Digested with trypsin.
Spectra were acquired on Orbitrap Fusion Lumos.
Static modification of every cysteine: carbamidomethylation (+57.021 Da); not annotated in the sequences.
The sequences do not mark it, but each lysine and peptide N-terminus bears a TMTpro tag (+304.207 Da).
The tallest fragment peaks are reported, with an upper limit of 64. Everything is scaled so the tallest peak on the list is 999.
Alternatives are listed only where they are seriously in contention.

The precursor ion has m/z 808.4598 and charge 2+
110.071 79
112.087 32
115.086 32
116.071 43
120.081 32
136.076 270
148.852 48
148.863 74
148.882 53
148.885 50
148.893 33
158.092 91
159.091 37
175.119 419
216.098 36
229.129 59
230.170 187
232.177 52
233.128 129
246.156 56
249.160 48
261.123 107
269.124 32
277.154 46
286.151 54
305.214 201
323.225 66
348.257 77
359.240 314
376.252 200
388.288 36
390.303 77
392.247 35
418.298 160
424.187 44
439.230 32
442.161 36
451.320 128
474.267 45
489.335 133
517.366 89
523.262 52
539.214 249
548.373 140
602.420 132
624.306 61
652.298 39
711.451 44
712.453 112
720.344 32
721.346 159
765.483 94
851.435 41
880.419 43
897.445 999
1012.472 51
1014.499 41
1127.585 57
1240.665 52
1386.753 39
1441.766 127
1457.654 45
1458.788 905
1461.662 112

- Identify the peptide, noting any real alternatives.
  AILYLNTGYQR (very high, 99%)

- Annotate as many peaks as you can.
  m/z 112.087: imm. R-NH3
m/z 136.076: imm. Y
m/z 158.092: y(1)-NH3
m/z 175.119: y(1)
m/z 286.151: y(2)-NH3
m/z 305.214: whole tag
m/z 348.257: a(1)
m/z 376.252: b(1)
m/z 489.335: b(2)
m/z 523.262: y(4)
m/z 602.420: b(3)
m/z 624.306: y(5)
m/z 720.344: y(6)-H2O
m/z 765.483: b(4)
m/z 851.435: y(7)
m/z 1014.499: y(8)
m/z 1127.585: y(9)
m/z 1240.665: y(10)
Probably mixed in: WDDPYYDIAR, 2+, precursor 809.40. Ions: y(2) 246.156, y(3) 359.240, y(4) 474.267, b(3) 721.346, y(7) 897.445, y(8) 1012.472